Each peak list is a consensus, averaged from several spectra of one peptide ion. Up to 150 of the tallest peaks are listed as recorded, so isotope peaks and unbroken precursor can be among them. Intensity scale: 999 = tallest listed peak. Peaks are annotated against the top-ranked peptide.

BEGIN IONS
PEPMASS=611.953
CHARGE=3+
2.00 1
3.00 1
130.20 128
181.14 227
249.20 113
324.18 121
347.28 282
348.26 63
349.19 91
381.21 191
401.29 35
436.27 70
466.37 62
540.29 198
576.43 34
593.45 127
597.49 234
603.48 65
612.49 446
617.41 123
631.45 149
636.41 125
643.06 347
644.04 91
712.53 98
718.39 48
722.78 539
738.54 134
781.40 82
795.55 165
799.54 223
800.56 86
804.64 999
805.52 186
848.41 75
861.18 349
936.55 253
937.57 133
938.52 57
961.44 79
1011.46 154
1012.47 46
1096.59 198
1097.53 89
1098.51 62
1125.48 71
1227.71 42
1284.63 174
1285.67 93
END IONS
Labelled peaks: 347.28 y3 +SIK, 597.49 y5 +LH, 712.53 y6 +D, 799.54 y7 +S, 936.55 y8 +H, 1096.59 y9 +C[+57.0215], 1227.71 y10 +M, 1284.63 y11 +G, 643.06 y11++, 722.78 y12++ +C[+57.0215], 804.64 y13++ +Y, 861.18 y14++ +L, 738.54 b6, 130.20 y1-NH3, 466.37 y4-H2O, 795.55 y13-H2O++, 800.56 y7 isotope, 937.57 y8 isotope, 1097.53 y9 isotope, 1285.67 y11 isotope
First choice: ILYC[+57.0215]GMC[+57.0215]HSDLHSIK
Match confidence: high
Mods: carbamidomethylation on C4 and carbamidomethylation on C7
Chemical formula: C78H124N22O23S3
Theoretical neutral mass: 1832.8372 Da
Bond coverage: 11 of 14
Order not fixed by the main ion series: L11-H12, S13-K15

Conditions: Sample source (organism): Zea mays. MS2 fragmentation method: HCD. MS2 resolution: low (0.5 m/z tolerance).